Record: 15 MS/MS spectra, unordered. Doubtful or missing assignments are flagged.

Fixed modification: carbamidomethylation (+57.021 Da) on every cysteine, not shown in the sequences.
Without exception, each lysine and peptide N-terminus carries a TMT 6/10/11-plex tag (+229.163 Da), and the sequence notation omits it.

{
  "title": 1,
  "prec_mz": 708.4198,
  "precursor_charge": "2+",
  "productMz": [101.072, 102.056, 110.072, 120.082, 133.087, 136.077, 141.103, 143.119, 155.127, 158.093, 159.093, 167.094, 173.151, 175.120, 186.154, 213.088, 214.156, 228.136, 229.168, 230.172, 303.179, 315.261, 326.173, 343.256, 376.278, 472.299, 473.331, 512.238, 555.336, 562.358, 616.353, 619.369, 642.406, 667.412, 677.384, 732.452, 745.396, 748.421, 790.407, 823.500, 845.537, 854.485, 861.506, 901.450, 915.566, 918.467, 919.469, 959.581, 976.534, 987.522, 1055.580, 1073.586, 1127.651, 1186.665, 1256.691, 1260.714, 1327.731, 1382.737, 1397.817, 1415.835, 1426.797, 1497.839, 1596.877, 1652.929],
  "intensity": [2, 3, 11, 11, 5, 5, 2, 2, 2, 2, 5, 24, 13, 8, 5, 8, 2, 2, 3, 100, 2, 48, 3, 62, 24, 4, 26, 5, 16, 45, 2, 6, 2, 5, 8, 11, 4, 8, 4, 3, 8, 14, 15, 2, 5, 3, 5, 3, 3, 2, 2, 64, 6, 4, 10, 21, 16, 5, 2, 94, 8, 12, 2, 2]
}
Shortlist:
  IPDIADWK, probability 0.99
Monoisotopic mass: 1414.8226 Da
Error: +1.7 ppm
Precursor neutral mass: 1414.825 Da
Labelled peaks:
y1 376.28
y2 562.36
y3 677.38
y4 748.42
y5 861.51
y6 976.53
y7 1073.59
b1 343.26
b3 555.34
b6 854.49
y7-H2O 1055.58
a1 315.26
parent 1415.84
internal-PDI 326.17
internal-PDIAD 512.24
Imm-W 159.09
tag ion 230.17

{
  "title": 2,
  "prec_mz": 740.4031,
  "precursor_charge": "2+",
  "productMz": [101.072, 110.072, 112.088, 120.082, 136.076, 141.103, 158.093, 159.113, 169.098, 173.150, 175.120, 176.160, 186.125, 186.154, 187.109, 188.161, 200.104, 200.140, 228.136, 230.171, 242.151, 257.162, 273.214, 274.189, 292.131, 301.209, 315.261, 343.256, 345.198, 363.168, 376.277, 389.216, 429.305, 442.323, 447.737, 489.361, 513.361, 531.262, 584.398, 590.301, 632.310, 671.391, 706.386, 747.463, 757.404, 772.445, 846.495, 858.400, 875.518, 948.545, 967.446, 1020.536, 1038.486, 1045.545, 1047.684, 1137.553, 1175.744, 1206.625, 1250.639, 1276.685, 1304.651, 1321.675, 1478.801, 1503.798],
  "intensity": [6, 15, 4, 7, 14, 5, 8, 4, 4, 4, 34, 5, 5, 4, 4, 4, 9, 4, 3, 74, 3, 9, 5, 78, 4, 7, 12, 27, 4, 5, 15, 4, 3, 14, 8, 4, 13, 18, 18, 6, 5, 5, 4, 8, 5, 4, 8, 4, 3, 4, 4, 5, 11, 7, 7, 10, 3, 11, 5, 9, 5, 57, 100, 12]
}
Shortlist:
  LVAAYQSEDVR, probability 0.99
Monoisotopic mass: 1478.7932 Da
Error: -1.0 ppm
Precursor neutral mass: 1478.792 Da
Labelled peaks:
y1 175.12
y2 274.19
y3 389.22
y8 967.45
y9 1038.49
y10 1137.55
b1 343.26
b2 442.32
b3 513.36
b4 584.40
b5 747.46
b6 875.52
b9 1206.63
y1-NH3 158.09
y2-NH3 257.16
a1 315.26
internal-VAA 242.15
internal-AYQ 363.17
Imm-Q 101.07
Imm-R-NH3 112.09
Imm-Y 136.08
tag ion 230.17

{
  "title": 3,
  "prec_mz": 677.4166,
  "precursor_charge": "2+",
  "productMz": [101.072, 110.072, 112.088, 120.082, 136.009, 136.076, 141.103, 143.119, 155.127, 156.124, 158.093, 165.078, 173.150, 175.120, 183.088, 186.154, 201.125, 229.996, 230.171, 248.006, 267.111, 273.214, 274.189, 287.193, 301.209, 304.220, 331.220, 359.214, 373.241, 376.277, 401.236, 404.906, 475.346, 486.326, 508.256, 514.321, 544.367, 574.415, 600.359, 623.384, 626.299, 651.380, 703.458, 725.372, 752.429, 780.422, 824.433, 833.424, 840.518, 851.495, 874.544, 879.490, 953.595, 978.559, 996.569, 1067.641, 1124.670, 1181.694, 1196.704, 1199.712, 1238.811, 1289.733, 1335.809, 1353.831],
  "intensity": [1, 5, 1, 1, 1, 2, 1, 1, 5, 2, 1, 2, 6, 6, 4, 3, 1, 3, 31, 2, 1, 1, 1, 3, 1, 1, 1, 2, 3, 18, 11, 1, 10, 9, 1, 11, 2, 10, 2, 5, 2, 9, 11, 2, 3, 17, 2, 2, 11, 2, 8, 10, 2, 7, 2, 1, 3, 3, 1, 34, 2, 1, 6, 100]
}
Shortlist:
  GNLHEVVK, probability 0.99
Monoisotopic mass: 1352.8182 Da
Error: +0.3 ppm
Precursor neutral mass: 1352.819 Da
Labelled peaks:
y1 376.28
y2 475.35
y3 574.42
y4 703.46
y5 840.52
y6 953.60
y7 1067.64
b1 287.19
b2 401.24
b3 514.32
b4 651.38
b5 780.42
b6 879.49
b7 978.56
a2 373.24
a3 486.33
a4 623.38
a5 752.43
a6 851.50
parent 1353.83
Imm-H 110.07
tag ion 230.17

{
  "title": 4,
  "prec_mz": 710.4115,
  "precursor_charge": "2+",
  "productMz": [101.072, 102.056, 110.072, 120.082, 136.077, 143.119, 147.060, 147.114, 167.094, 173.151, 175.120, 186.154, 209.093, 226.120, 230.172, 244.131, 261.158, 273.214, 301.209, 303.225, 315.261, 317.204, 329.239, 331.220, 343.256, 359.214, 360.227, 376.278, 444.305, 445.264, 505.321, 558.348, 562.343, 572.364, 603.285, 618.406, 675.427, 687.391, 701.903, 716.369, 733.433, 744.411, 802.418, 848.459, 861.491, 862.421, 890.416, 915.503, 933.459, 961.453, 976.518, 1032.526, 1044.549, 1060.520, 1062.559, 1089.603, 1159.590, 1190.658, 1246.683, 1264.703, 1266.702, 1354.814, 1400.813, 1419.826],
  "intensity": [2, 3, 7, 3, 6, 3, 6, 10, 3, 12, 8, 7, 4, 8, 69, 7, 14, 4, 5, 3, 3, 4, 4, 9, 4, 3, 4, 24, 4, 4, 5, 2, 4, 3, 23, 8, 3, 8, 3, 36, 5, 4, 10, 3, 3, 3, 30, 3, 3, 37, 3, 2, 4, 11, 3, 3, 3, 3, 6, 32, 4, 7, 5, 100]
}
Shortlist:
  TLQDDIEK, probability 0.99
Monoisotopic mass: 1418.8023 Da
Error: +4.4 ppm
Precursor neutral mass: 1418.808 Da
Labelled peaks:
y1 376.28
y2 505.32
y3 618.41
y4 733.43
y5 848.46
y6 976.52
y7 1089.60
b1 331.22
b2 444.31
b3 572.36
b4 687.39
b5 802.42
b6 915.50
b7 1044.55
a1 303.23
parent-NH3²⁺ 701.90
parent 1419.83
Imm-Q 101.07
Imm-E 102.06
tag ion 230.17

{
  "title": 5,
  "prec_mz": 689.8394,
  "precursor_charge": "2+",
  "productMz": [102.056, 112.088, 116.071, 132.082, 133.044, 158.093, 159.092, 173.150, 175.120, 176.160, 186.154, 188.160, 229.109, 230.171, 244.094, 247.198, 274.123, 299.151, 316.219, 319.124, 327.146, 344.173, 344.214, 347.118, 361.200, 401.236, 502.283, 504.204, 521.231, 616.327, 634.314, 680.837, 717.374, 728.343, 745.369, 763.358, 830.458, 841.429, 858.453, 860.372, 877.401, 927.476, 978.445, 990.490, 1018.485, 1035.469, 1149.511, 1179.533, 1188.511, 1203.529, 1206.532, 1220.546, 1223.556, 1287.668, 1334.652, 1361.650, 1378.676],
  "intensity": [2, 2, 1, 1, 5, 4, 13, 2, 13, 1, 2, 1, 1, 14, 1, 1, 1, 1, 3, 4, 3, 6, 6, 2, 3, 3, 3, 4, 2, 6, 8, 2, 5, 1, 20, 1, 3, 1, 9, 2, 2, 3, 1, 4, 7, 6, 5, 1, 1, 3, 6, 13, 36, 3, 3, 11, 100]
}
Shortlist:
  NGTNELCWR, probability 0.99
Monoisotopic mass: 1377.6662 Da
Error: -1.4 ppm
Precursor neutral mass: 1377.664 Da
Labelled peaks:
y1 175.12
y2 361.20
y3 521.23
y4 634.31
y5 763.36
y6 877.40
y7 978.45
y8 1035.47
b1 344.21
b2 401.24
b3 502.28
b4 616.33
b5 745.37
b6 858.45
b7 1018.49
y1-NH3 158.09
y2-NH3 344.17
y3-NH3 504.20
y6-NH3 860.37
b5-NH3 728.34
b6-NH3 841.43
a1 316.22
a5 717.37
a6 830.46
a7 990.49
parent-H2O²⁺ 680.84
parent 1378.68
Imm-E 102.06
Imm-R-NH3 112.09
Imm-C(cam) 133.04
Imm-W 159.09
tag ion 230.17

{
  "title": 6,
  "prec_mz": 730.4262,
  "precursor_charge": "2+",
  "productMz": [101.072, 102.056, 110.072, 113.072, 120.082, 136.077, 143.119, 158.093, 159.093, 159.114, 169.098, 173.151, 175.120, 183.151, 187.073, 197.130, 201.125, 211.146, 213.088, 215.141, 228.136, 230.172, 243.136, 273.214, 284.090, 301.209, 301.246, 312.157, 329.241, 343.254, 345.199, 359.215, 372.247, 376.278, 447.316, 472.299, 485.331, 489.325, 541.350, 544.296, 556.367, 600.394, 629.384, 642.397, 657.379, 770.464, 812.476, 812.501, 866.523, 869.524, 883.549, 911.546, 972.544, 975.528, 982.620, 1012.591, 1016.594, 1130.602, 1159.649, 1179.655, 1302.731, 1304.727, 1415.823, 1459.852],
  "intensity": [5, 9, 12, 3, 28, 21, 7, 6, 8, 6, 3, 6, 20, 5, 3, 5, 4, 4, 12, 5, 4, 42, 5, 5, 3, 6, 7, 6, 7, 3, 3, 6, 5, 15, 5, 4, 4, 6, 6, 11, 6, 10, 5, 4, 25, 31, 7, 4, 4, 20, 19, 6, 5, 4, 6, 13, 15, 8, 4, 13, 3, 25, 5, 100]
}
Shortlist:
  AALAWTEVLTR, probability 0.90
Monoisotopic mass: 1458.8398 Da
Error: -1.3 ppm
Precursor neutral mass: 1458.838 Da
Labelled peaks:
y1 175.12
y8 975.53
y10 1159.65
b1 301.21
b2 372.25
b3 485.33
b4 556.37
b7 972.54
y1-NH3 158.09
a1 273.21
parent 1459.85
Imm-E 102.06
Imm-W 159.09
tag ion 230.17

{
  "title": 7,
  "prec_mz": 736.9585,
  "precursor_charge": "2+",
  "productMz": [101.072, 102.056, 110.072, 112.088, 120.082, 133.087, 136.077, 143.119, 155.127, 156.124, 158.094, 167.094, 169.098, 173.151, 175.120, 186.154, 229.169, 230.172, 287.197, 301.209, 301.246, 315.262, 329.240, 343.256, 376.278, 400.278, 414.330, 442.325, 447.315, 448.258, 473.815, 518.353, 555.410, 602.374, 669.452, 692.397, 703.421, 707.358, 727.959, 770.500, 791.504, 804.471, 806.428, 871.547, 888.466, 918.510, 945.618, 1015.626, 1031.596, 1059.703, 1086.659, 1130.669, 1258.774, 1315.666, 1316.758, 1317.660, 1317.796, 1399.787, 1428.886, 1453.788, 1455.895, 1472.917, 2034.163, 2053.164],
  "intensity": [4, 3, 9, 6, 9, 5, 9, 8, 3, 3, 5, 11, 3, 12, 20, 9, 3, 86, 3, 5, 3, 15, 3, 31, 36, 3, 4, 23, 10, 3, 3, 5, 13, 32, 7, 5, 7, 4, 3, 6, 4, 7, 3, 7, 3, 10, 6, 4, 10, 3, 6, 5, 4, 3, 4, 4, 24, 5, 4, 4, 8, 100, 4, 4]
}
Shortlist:
  LVLNTTPEK, probability 0.99
Monoisotopic mass: 1471.9016 Da
Error: +0.6 ppm
Precursor neutral mass: 1471.902 Da
Labelled peaks:
y1 376.28
y3 602.37
y4 703.42
y5 804.47
y6 918.51
y7 1031.60
y8 1130.67
b1 343.26
b2 442.33
b3 555.41
b4 669.45
b5 770.50
b6 871.55
a1 315.26
a2 414.33
parent-H2O²⁺ 727.96
parent 1472.92
Imm-E 102.06
tag ion 230.17

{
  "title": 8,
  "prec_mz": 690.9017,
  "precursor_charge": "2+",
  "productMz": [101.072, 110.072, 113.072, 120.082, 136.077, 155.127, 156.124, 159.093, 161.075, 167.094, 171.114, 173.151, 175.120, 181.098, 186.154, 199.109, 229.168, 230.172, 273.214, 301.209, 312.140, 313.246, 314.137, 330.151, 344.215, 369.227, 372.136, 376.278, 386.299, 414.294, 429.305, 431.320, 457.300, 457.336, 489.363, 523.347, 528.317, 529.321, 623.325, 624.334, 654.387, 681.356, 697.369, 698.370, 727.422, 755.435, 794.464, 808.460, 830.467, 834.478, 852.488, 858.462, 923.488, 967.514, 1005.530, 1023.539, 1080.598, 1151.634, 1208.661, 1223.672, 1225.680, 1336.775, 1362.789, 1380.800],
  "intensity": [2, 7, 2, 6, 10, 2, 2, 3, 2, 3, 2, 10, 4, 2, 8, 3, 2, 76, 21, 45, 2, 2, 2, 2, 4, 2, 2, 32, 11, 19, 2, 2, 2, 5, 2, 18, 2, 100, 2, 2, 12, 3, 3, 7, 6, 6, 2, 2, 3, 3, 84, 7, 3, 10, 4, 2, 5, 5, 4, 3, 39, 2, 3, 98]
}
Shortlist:
  AIDPTMFK, probability 0.99
Monoisotopic mass: 1379.7889 Da
Error: -0.0 ppm
Precursor neutral mass: 1379.789 Da
Labelled peaks:
y1 376.28
y2 523.35
y3 654.39
y4 755.44
y5 852.49
y6 967.51
y7 1080.60
b1 301.21
b2 414.29
b3 529.32
b5 727.42
b6 858.46
b7 1005.53
y5-H2O 834.48
a1 273.21
a2 386.30
a6 830.47
parent 1380.80
internal-PT-CO 171.11
internal-PT-H2O 181.10
internal-PT 199.11
internal-PTM-H2O 312.14
internal-DPT 314.14
internal-PTM 330.15
Imm-F 120.08
tag ion 230.17

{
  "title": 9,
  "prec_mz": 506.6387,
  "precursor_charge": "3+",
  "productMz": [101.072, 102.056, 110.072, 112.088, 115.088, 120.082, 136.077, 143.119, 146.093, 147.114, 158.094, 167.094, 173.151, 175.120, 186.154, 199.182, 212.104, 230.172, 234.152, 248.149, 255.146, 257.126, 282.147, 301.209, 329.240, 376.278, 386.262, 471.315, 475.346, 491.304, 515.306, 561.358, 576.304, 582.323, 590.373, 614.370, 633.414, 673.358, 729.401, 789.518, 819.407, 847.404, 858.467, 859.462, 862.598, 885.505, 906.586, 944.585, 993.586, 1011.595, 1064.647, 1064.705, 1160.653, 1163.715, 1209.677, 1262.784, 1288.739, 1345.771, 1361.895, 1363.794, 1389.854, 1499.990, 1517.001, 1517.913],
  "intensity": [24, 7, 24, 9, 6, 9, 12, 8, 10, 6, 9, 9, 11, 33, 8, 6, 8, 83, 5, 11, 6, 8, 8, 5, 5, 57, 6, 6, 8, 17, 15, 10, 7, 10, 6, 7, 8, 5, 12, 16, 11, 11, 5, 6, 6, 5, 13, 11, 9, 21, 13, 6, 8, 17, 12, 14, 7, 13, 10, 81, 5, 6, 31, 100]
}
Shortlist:
  GVEVDRGTVK, probability 0.90
Monoisotopic mass: 1516.8979 Da
Error: -2.4 ppm
Precursor neutral mass: 1516.894 Da
Labelled peaks:
y1 376.28
y2 475.35
y4 633.41
y5 789.52
b2 386.26
b3 515.31
b4 614.37
b5 729.40
b6 885.51
parent 1517.91
Imm-E 102.06
Imm-R-NH3 112.09
tag ion 230.17

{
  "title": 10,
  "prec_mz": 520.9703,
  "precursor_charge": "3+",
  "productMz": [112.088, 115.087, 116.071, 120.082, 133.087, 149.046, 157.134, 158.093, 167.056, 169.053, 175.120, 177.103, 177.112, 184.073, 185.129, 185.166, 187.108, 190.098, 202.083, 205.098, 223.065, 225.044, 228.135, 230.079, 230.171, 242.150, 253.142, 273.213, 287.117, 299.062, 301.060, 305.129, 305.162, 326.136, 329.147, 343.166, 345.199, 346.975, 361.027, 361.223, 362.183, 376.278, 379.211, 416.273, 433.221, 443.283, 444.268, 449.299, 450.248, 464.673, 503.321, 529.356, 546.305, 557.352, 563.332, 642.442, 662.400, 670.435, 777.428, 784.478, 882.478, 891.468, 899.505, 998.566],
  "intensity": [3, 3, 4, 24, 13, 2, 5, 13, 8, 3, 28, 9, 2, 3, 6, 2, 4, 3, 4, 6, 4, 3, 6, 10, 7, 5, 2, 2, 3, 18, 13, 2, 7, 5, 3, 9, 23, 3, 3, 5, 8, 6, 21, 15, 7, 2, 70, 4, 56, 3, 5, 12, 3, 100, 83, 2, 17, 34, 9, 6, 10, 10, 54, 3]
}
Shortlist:
  DVILNDVLAGFR, probability 0.99
Monoisotopic mass: 1559.8874 Da
Error: +1.0 ppm
Precursor neutral mass: 1559.889 Da
Labelled peaks:
y1 175.12
y3 379.21
y4 450.25
y5 563.33
y6 662.40
y7 777.43
y8 891.47
b1 345.20
b2 444.27
b3 557.35
b4 670.44
b5 784.48
b6 899.51
b7 998.57
y1-NH3 158.09
y2-NH3 305.16
y3-NH3 362.18
y4-NH3 433.22
y5-NH3 546.31
b6-NH3 882.48
a2 416.27
a3 529.36
a4 642.44
internal-LA-CO 157.13
internal-GF-CO 177.10
internal-LA 185.13
internal-ND-CO 202.08
internal-GF 205.10
internal-LN 228.14
internal-ND 230.08
internal-LAG 242.15
internal-NDV 329.15
Imm-R-NH3 112.09
Imm-F 120.08
tag ion 230.17

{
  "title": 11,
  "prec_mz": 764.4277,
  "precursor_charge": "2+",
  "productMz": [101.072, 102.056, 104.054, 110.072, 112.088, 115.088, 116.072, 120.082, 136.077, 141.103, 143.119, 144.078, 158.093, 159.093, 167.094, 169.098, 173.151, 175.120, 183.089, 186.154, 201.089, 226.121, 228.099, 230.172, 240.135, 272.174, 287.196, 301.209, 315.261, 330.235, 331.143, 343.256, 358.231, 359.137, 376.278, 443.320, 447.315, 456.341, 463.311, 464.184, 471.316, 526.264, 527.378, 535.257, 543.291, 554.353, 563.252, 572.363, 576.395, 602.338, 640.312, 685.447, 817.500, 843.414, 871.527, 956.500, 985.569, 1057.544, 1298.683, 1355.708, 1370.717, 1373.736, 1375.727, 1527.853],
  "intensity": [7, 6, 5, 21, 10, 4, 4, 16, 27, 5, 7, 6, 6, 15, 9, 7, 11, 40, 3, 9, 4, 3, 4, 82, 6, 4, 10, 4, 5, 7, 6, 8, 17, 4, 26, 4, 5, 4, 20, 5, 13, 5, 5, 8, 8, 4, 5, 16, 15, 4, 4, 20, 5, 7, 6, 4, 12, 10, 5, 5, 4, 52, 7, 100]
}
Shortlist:
  GAITLWNPAAER, probability 0.99
Monoisotopic mass: 1526.8408 Da
Error: +0.0 ppm
Precursor neutral mass: 1526.841 Da
Labelled peaks:
y1 175.12
y5 543.29
y7 843.41
y8 956.50
y9 1057.54
b1 287.20
b2 358.23
b3 471.32
b4 572.36
b5 685.45
b6 871.53
b7 985.57
y1-NH3 158.09
y5-NH3 526.26
y6-NH3 640.31
b4-H2O 554.35
a2 330.24
a3 443.32
parent 1527.85
internal-PAA 240.14
Imm-E 102.06
Imm-R-NH3 112.09
Imm-W 159.09
tag ion 230.17

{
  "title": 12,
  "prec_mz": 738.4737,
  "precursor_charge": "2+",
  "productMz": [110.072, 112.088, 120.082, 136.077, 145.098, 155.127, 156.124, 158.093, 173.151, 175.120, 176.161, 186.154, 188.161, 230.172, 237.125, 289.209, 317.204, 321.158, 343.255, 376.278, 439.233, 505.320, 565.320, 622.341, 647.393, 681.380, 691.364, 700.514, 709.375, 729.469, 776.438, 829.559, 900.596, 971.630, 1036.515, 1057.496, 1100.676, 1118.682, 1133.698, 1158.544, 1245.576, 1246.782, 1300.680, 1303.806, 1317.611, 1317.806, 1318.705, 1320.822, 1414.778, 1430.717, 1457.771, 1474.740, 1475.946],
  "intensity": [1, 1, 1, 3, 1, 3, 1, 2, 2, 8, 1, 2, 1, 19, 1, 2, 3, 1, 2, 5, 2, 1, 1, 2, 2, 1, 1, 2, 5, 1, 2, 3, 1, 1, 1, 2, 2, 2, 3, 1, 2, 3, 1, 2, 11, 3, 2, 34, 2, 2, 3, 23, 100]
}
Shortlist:
  LKEAAEK, probability 0.90
Monoisotopic mass: 1474.9328 Da
Error: +0.1 ppm
Precursor neutral mass: 1474.933 Da
Labelled peaks:
y1 376.28
y2 505.32
y4 647.39
y5 776.44
y6 1133.70
b1 343.26
b2 700.51
b3 829.56
b4 900.60
b5 971.63
b6 1100.68
parent-H2O²⁺ 729.47
parent 1475.95
tag ion 230.17

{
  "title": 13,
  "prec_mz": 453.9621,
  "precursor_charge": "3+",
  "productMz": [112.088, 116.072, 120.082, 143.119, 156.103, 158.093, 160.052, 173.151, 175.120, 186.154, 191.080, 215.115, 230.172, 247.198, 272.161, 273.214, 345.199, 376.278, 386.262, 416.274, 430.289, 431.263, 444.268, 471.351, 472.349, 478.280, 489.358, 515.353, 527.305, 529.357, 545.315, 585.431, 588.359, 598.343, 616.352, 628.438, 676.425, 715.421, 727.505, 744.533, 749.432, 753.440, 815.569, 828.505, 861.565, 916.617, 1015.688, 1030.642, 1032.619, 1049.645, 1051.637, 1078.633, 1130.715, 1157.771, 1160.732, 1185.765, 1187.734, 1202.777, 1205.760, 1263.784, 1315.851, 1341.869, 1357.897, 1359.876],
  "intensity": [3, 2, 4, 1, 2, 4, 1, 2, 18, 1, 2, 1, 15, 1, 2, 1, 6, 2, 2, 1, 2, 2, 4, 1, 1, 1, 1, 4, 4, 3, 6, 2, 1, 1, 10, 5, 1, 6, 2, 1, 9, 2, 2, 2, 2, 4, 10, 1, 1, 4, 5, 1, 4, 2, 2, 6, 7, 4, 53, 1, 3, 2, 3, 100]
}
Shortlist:
  DGVLTLKR, probability 0.55
  DLSLGRIK, probability 0.10
  DVGLTLKR, probability 0.10
  another sequence or form, probability 0.25
Precursor neutral mass: 1358.864 Da
Labelled peaks (first sequence):
y1 175.12
y7 1015.69
b1 345.20
b5 715.42
b6 828.51
b7 1185.77
y1-NH3 158.09
y2-NH3 515.35
y3-NH3 628.44
a7 1157.77
parent 1359.88
Imm-R-NH3 112.09
tag ion 230.17

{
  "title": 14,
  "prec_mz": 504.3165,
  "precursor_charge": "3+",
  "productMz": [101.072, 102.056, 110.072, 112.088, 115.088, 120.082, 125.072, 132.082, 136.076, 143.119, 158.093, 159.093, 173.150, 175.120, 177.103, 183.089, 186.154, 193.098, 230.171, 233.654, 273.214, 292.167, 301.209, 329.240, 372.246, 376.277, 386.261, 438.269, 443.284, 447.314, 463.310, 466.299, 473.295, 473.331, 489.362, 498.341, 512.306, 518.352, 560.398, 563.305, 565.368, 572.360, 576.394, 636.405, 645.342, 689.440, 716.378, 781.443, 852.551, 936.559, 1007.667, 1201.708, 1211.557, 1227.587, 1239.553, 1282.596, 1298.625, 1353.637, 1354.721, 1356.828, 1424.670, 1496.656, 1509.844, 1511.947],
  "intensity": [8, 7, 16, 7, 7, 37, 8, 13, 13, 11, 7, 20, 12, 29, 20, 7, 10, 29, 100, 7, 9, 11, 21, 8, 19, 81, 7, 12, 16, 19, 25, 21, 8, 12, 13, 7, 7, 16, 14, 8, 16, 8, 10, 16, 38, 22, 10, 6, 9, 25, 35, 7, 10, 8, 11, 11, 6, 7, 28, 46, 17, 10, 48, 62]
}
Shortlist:
  VHVAVTGIEK, probability 0.95
Monoisotopic mass: 1509.9285 Da
Error: -0.5 ppm
Precursor neutral mass: 1509.928 Da
Labelled peaks:
y1 376.28
b1 329.24
b2 466.30
b2²⁺ 233.65
b3 565.37
b4 636.41
Imm-E 102.06
Imm-H 110.07
tag ion 230.17

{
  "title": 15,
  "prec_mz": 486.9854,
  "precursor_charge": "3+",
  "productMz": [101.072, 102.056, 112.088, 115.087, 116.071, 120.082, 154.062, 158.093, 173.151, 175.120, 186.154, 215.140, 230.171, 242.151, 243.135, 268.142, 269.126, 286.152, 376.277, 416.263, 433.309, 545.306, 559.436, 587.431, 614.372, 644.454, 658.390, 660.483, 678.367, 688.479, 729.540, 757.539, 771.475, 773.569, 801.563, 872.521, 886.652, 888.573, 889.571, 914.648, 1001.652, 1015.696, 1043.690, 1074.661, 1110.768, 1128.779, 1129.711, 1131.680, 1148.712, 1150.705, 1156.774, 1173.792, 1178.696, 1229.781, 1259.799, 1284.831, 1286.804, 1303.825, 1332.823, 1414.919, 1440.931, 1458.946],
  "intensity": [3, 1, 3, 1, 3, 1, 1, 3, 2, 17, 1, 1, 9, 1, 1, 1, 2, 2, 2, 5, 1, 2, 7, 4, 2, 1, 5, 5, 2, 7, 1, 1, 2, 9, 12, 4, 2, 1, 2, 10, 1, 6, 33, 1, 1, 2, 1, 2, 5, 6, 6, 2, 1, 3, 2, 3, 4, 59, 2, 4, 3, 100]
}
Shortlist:
  KTILELQR, probability 0.99
Monoisotopic mass: 1457.9335 Da
Error: +0.6 ppm
Precursor neutral mass: 1457.934 Da
Labelled peaks:
y1 175.12
y3 416.26
y4 545.31
y5 658.39
y6 771.48
y7 872.52
b1 587.43
b2 688.48
b3 801.56
b4 914.65
b5 1043.69
b6 1156.77
b7 1284.83
y1-NH3 158.09
y2-NH3 286.15
a1 559.44
a2 660.48
a3 773.57
a4 886.65
a5 1015.70
a6 1128.78
parent 1458.95
Imm-Q 101.07
Imm-E 102.06
Imm-R-NH3 112.09
tag ion 230.17

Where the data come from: Organism of origin: Cupriavidus necator H16. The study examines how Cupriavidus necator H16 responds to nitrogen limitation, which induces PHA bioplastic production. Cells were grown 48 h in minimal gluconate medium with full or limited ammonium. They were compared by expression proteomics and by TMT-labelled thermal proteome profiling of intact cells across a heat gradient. The protein sample was treated with trypsin for digestion. Which instrument? Q Exactive. The software merged each recognised isotope cluster into one peak at charge 1.